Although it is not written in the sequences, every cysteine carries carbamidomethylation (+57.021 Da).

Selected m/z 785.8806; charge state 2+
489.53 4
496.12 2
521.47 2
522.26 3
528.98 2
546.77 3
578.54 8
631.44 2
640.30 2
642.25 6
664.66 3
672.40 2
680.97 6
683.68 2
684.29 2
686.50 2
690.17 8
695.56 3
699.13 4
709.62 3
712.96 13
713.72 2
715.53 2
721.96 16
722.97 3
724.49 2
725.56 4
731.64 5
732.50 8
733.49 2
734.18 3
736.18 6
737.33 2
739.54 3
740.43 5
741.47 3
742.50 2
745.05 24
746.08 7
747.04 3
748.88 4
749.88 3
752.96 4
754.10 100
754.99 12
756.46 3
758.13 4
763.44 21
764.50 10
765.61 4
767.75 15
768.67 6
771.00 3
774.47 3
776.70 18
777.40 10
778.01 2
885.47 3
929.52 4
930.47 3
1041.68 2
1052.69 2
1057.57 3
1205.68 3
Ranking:
* VSIDDRNEKM(+15.99)GYK, probability 99%
Mods: oxidation on M10; Theoretical neutral mass: 1569.7457 Da; Mass error: +0.6 ppm; Intensity explained: 12%; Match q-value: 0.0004; Source protein: Threonine--tRNA ligase (thrS, P67584); Location: 576-588; Taxon: Staphylococcus aureus; Neutral mass: 1569.747 Da
Matched peaks: p-H2O(2+) at 776.70, b12(2+) at 712.96, y5 at 642.25, b8 at 929.52, y7 at 885.47, b9 at 1057.57, b8 isotope at 930.47, b6 at 686.50

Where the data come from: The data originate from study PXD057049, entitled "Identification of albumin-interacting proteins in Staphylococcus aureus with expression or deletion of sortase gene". The sample is from Staphylococcus aureus. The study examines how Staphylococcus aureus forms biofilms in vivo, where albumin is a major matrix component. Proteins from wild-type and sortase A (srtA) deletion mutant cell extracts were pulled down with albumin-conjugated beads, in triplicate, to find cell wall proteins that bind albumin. The protease here was trypsin. Note that the data were acquired on LTQ Orbitrap Elite with CID fragmentation. Fragment m/z values are accurate only to about 0.5.